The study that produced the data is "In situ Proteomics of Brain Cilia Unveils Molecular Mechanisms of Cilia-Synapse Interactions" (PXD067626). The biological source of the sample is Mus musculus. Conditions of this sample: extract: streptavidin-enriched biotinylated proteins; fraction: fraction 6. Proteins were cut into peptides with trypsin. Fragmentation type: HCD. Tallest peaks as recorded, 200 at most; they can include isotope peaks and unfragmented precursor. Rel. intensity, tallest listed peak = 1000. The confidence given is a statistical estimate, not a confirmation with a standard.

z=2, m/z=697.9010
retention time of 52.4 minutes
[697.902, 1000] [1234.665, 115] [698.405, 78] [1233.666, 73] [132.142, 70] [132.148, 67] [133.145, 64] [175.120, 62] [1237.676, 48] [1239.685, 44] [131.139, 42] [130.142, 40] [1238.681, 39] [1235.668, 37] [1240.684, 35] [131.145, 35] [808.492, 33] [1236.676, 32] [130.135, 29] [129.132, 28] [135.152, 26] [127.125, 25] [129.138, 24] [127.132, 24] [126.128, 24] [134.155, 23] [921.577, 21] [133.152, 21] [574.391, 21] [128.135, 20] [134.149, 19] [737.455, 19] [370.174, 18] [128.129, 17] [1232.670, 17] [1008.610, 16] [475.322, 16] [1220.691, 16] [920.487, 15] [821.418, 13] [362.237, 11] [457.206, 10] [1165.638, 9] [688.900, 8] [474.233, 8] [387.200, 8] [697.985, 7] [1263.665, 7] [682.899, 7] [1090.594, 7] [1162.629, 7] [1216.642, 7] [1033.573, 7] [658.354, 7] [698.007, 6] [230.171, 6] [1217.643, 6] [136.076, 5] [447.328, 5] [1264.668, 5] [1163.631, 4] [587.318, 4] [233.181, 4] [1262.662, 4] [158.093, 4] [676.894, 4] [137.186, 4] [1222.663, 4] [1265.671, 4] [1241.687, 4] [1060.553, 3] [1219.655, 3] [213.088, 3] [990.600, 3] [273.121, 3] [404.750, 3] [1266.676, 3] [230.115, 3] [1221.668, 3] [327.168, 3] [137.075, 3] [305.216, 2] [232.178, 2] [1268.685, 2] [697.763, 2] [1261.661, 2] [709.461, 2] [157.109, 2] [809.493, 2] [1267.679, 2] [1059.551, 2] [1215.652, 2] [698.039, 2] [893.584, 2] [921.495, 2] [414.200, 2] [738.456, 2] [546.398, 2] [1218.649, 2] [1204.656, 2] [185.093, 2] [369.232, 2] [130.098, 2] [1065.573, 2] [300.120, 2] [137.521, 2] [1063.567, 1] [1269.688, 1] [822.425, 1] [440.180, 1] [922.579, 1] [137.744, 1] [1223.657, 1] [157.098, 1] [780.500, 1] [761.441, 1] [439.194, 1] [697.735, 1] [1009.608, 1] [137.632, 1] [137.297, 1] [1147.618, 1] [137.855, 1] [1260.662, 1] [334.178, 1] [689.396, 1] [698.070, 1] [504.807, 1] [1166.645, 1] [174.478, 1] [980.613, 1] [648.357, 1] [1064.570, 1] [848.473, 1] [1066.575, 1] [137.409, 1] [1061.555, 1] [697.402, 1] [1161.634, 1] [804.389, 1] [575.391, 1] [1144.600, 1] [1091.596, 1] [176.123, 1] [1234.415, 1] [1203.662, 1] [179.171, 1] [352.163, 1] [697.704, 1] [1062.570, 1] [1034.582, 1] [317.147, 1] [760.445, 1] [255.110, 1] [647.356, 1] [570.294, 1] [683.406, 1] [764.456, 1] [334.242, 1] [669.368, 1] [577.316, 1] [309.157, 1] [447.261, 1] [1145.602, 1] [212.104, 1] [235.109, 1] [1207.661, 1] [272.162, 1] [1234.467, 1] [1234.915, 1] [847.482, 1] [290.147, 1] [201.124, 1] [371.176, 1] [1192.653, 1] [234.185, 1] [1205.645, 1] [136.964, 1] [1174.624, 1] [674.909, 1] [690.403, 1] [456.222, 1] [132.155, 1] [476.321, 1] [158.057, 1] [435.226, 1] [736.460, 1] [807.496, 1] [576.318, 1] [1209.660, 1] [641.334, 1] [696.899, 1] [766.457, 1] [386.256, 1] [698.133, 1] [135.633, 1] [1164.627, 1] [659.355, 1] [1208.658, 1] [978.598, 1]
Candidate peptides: {"[+304.2071]-GIVYAISPDR": 0.99}
Mods: a TMTpro tag on the N-terminus
Share of listed intensity explained: 73%
Bonds covered: 9 of 9
Source protein: Serine/threonine-protein kinase DCLK1 (Dclk1, Q9JLM8)
Position in protein: 71-80
Taxon: Mus musculus
Precursor neutral mass: 1393.787 Da
Order not shown by the fragments: none
Peaks accounted for: 697.902 (parent^2) | 132.142 (reporter ion) | 132.148 (reporter ion) | 133.145 (reporter ion) | 175.120 (y1) | 131.139 (reporter ion) | 130.142 (reporter ion) | 131.145 (reporter ion) | 808.492 (b5) | 130.135 (reporter ion) | 129.132 (reporter ion) | 135.152 (reporter ion) | 127.125 (reporter ion) | 129.138 (reporter ion) | 127.132 (reporter ion) | 126.128 (reporter ion) | 134.155 (reporter ion) | 921.577 (b6) | 133.152 (reporter ion) | 574.391 (b3) | 128.135 (reporter ion) | 134.149 (reporter ion) | 737.455 (b4) | 370.174 (y3-NH3) | 128.129 (reporter ion) | 1008.610 (b7) | 475.322 (b2) | 1220.691 (b9) | 920.487 (y8) | 821.418 (y7) | 362.237 (b1) | 457.206 (y4-NH3) | 688.900 (parent-H2O^2) | 474.233 (y4) | 387.200 (y3) | 1033.573 (y9) | 658.354 (y6) | 136.076 (Imm-Y) | 447.328 (a2) | 587.318 (y5) | 158.093 (y1-NH3) | 213.088 (int(PD)) | 990.600 (b7-H2O) | 273.121 (y2-NH3) | 305.216 (tag ion) | 709.461 (a4) | 157.109 (y1-H2O) | 809.493 (b5 M+1) | 893.584 (a6) | 921.495 (y8 M+1) | 738.456 (b4 M+1) | 546.398 (a3) | 185.093 (int(SP)) | 300.120 (int(SPD)) | 822.425 (y7 M+1) | 922.579 (b6 M+1) | 157.098 (int(SP-CO)) | 780.500 (a5) | 1009.608 (b7 M+1) | 334.178 (int(VYA)) | 689.396 (parent-H2O^2 M+1) | 980.613 (a7) | 804.389 (y7-NH3) | 575.391 (b3 M+1) | 176.123 (y1 M+1) | 1034.582 (y9 M+1) | 570.294 (y5-NH3) | 334.242 (a1) | 447.261 (int(IVYA)) | 235.109 (int(YA)) | 272.162 (int(AIS)) | 290.147 (y2) | 201.124 (int(IS)) | 371.176 (y3-NH3 M+1) | 456.222 (y4-H2O) | 132.155 (reporter ion) | 435.226 (int(YAIS)) | 641.334 (y6-NH3) | 659.355 (y6 M+1)